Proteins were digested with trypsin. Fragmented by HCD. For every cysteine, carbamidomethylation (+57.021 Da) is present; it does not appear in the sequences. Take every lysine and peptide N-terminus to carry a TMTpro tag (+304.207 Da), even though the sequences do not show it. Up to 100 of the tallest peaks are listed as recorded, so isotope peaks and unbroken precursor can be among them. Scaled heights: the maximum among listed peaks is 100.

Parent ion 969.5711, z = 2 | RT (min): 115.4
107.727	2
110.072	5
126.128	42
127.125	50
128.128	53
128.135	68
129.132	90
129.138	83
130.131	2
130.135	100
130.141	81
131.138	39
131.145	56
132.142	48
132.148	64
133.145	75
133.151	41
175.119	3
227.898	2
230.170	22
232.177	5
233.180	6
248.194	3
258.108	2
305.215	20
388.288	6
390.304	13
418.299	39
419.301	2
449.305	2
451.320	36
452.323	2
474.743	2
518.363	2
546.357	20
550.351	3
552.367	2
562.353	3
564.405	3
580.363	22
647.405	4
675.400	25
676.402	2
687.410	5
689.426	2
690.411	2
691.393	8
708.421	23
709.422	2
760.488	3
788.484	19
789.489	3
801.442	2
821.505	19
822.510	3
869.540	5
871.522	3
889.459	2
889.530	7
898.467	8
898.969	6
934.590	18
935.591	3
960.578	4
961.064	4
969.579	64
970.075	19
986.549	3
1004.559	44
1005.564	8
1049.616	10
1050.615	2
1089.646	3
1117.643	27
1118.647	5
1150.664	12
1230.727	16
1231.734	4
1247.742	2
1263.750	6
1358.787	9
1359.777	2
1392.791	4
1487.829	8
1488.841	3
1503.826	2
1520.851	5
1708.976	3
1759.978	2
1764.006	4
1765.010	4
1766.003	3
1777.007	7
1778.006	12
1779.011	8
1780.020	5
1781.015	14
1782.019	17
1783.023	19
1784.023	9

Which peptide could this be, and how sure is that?
LQELTDLLQEK [0.99]

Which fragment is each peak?
451.320	y(1)
580.363	y(2)
708.421	y(3)
821.505	y(4)
934.590	y(5)
1049.616	y(6)
1150.664	y(7)
1263.750	y(8)
1392.791	y(9)
1520.851	y(10)
418.299	b(1)
546.357	b(2)
675.400	b(3)
788.484	b(4)
889.530	b(5)
1004.559	b(6)
1117.643	b(7)
1230.727	b(8)
1358.787	b(9)
1487.829	b(10)
562.353	y(2)-18
690.411	y(3)-18
691.393	y(3)-17
1503.826	y(10)-17
871.522	b(5)-18
986.549	b(6)-18
390.304	a(1)
518.363	a(2)
647.405	a(3)
760.488	a(4)
1089.646	a(7)
960.578	precursor-18^2+
961.064	precursor-17^2+
969.579	precursor^2+
258.108	internal-QE
305.215	tag ion
126.128	reporter
127.125	reporter
128.128	reporter
128.135	reporter
129.132	reporter
129.138	reporter
130.131	reporter
130.135	reporter
130.141	reporter
131.138	reporter
131.145	reporter
132.142	reporter
132.148	reporter
133.145	reporter
133.151	reporter
419.301	b(1) isotope
452.323	y(1) isotope
676.402	b(3) isotope
709.422	y(3) isotope
789.489	b(4) isotope
822.510	y(4) isotope
935.591	y(5) isotope
970.075	precursor^2+ isotope
1005.564	b(6) isotope
1050.615	y(6) isotope
1118.647	b(7) isotope
1231.734	b(8) isotope
1488.841	b(10) isotope

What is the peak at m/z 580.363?
What appears at m/z 580.363 is y(2), namely the last 2 residues (EK), charge 1+.